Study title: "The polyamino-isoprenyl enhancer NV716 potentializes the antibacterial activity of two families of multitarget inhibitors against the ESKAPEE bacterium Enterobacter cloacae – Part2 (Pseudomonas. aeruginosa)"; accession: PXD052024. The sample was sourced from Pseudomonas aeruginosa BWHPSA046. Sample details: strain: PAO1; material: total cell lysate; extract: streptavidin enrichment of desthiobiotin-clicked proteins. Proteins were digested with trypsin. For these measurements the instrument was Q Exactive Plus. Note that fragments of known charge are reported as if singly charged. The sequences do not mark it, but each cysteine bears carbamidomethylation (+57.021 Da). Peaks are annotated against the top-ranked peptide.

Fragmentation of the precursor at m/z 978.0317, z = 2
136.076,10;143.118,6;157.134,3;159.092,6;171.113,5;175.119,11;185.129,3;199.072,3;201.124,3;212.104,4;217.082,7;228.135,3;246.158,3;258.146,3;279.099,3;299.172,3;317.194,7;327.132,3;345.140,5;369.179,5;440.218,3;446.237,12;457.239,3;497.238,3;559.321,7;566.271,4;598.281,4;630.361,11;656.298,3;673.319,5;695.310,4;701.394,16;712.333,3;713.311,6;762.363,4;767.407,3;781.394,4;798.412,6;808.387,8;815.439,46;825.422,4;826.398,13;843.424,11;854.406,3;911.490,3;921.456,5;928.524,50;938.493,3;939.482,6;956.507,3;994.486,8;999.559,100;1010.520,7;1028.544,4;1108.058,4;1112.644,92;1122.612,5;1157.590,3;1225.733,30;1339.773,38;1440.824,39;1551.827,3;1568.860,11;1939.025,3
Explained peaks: y1 +R 175.119 | y2 +A 246.158 | y3 +A 317.194 | y4 +E 446.237 | y5 +I 559.321 | y6 +A 630.361 | y7 +A 701.394 | y8 +N 815.439 | y9 +L 928.524 | y10 +A 999.559 | y11 +L 1112.644 | y12 +L 1225.733 | y13 +N 1339.773 | y14 +T 1440.824 | b2 +GI 171.113 | b3 +S 258.146 | b8 843.424 | b9 +L 956.507 | y8-NH3 798.412 | y9-NH3 911.490 | b4-H2O 369.179 | b5-H2O 497.238 | b6-H2O 598.281 | b7-H2O 712.333 | b7-NH3 713.311 | b8-NH3 826.398 | b9-H2O 938.493 | b9-NH3 939.482 | b10-NH3 1010.520 | b11-H2O 1122.612 | a2 143.118 | int. LA-CO 157.134 | int. LA 185.129 | int. SE-H2O 199.072 | int. IS 201.124 | int. SE 217.082 | int. NL 228.135 | int. ALN 299.172 | int. SEQ-H2O 327.132 | int. SEQ 345.140 | int. QTNL 457.239
Best hit: GISEQTNLLALNAAIEAAR (prob. 70%) or SVAEQTNLLALNAAIEAAR (prob. 25%)
More than one peptide fits the precursor and some of the fragments.
Neutral mass: 1954.049 Da